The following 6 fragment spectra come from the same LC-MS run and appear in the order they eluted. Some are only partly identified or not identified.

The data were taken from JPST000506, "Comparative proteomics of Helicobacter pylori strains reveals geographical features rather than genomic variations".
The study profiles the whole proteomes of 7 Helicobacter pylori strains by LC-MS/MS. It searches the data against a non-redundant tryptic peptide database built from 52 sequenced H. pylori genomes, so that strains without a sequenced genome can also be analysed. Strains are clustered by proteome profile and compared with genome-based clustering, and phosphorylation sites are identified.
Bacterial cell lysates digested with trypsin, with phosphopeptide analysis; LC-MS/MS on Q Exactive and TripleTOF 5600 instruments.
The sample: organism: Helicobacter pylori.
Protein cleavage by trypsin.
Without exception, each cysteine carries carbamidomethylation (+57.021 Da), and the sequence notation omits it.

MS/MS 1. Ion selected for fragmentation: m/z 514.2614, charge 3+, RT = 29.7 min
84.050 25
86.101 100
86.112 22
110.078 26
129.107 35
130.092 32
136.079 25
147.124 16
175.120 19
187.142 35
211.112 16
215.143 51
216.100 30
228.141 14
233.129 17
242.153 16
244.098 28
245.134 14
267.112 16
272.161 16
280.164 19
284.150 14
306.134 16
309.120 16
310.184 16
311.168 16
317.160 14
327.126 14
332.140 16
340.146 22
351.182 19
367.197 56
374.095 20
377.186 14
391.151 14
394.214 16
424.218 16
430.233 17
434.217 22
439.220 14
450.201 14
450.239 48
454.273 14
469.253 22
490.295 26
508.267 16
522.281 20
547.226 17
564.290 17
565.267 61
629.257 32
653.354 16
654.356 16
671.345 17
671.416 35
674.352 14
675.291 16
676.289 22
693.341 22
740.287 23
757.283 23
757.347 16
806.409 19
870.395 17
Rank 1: LTTNLGALQDM(ox)GYK (confidence 99%)
Peak annotations: 565.267 is y(5)-CH4SO, 367.197 is y(3), 215.143 is b(2), 450.239 is y(4)-CH4SO, 187.142 is a(2), 129.107 is y(1)-H2O, 130.092 is y(1)-NH3, 629.257 is y(5), 136.079 is imm(Y), 740.287 is y(6)-NH3, 806.409 is y(7)-CH4SO, 430.233 is b(4), 870.395 is y(7), 310.184 is y(2), 242.153 is int LGA, 306.134 is y(5)-H2O(2+), 508.267 is precursor-H2O(3+), 653.354 is b(7)-H2O, 654.356 is b(7)-NH3, 757.347 is y(6)

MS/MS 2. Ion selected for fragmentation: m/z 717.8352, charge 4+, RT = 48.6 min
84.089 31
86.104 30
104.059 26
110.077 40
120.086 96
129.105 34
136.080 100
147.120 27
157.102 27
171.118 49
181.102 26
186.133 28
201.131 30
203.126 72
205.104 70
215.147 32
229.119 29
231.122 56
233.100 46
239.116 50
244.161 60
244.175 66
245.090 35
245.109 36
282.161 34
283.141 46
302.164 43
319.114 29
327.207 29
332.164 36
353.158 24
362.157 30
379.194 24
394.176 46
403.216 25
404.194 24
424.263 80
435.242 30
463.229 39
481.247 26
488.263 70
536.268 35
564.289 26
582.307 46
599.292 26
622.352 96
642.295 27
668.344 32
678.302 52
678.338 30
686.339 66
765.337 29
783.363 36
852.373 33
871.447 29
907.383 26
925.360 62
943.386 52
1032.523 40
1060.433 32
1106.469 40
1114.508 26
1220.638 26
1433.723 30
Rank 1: EITHTNSCYFTMVAVENGKPTPM(ox)PK (confidence 90%)
Peak annotations: 622.352 is y(6)-CH4SO, 488.263 is y(4), 686.339 is y(6), 925.360 is b(8)-H2O, 244.161 is y(2), 943.386 is b(8), 582.307 is b(5), 1106.469 is b(9), 463.229 is b(4)-H2O, 332.164 is int TMV, 783.363 is b(7), 129.105 is y(1)-H2O, 215.147 is a(2), 668.344 is y(6)-H2O, 678.338 is b(6)-H2O, 327.207 is y(3)-CH4SO, 765.337 is b(7)-H2O, 871.447 is y(8), 564.289 is b(5)-H2O, 481.247 is b(4), 353.158 is int HTN

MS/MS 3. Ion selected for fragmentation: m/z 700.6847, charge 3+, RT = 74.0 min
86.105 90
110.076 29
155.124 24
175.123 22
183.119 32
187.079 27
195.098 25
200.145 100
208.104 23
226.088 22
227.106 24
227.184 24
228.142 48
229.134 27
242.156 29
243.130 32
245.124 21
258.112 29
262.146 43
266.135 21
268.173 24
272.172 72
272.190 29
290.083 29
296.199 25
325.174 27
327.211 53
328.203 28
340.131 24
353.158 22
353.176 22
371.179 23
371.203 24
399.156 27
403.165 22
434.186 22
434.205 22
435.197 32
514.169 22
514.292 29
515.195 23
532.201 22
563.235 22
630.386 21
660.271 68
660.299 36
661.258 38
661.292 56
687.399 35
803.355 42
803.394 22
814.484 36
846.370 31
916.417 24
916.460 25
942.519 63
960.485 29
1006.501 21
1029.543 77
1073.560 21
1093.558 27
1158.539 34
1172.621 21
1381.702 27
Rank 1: NGADALISAGHSGATM(ox)GLATLR (confidence 60%)
Peak annotations: 814.484 is y(8)-CH4SO, 1093.558 is y(11), 1381.702 is y(15)-CH4SO, 340.131 is b(4)-H2O, 175.123 is y(1), 226.088 is b(3)-NH3, 1006.501 is y(10), 630.386 is y(6)

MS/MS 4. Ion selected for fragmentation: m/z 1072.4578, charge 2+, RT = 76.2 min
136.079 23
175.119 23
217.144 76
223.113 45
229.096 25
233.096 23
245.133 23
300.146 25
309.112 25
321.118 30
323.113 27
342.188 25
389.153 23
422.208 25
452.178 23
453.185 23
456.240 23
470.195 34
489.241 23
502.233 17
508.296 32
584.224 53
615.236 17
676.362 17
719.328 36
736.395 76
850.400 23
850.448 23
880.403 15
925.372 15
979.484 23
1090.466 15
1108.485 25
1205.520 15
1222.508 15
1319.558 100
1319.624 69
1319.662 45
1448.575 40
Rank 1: MLGGSSYEPNEENPMLGYR (confidence 99%)
Peak annotations: 736.395 is y(6), 217.144 is a(2), 1319.624 is y(11), 719.328 is y(6)-NH3, 470.195 is int EPNE, 508.296 is y(4), 342.188 is int PML, 1108.485 is y(9), 979.484 is y(8), 136.079 is imm(Y), 175.119 is y(1), 245.133 is b(2), 456.240 is int NPML, 850.448 is y(7), 1090.466 is y(9)-H2O, 1222.508 is y(10), 1205.520 is y(10)-NH3

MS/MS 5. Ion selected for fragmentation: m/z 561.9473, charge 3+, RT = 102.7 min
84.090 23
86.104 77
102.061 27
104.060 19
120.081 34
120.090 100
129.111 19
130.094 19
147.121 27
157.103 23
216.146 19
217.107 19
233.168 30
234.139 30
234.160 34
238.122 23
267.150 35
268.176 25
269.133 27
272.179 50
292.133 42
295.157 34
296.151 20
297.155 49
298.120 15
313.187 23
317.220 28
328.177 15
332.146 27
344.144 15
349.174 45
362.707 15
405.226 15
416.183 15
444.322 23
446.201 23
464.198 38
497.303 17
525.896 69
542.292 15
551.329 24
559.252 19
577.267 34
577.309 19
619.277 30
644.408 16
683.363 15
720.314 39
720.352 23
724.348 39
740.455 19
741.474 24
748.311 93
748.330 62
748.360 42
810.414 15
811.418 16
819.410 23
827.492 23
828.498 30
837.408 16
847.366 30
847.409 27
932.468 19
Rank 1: ERFEGEVLFLDDSK (confidence 99%)
Peak annotations: 748.330 is b(6), 349.174 is y(3), 724.348 is y(6), 464.198 is y(4), 120.081 is imm(F), 577.267 is y(5), 234.139 is y(2), 619.277 is b(5), 332.146 is y(3)-NH3, 269.133 is b(2)-NH3, 847.409 is b(7), 446.201 is y(4)-H2O, 819.410 is y(7)-H2O, 129.111 is imm(R), 217.107 is b(3)(2+), 559.252 is y(5)-H2O, 837.408 is y(7), 344.144 is int LDD, 405.226 is a(3), 416.183 is b(3)-NH3

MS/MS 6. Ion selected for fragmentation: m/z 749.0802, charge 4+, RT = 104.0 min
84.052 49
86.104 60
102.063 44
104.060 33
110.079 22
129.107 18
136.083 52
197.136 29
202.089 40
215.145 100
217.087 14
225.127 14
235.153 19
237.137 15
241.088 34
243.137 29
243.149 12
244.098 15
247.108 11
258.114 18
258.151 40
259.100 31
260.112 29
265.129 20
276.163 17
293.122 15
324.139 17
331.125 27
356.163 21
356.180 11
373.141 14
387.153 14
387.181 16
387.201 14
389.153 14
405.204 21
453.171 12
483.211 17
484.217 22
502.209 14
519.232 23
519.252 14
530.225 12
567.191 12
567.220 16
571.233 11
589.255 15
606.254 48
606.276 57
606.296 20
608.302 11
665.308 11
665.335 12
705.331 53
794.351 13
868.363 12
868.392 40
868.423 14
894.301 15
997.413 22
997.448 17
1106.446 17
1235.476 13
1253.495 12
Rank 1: ELMQEEIVHADENSEEIEYVSNEEK (confidence 90%)
Peak annotations: 215.145 is a(2), 606.276 is y(5), 705.331 is y(6), 258.151 is y(2)-H2O, 868.392 is y(7), 243.137 is b(2), 331.125 is int ENS, 519.232 is y(4), 484.217 is b(4)-H2O, 356.163 is b(3)-H2O, 405.204 is y(3), 276.163 is y(2), 997.448 is y(8), 387.181 is y(3)-H2O, 589.255 is y(5)-NH3, 389.153 is int MQE, 373.141 is int NEE, 502.209 is y(4)-NH3, 225.127 is b(2)-H2O, 387.153 is int QEE, 453.171 is int HADE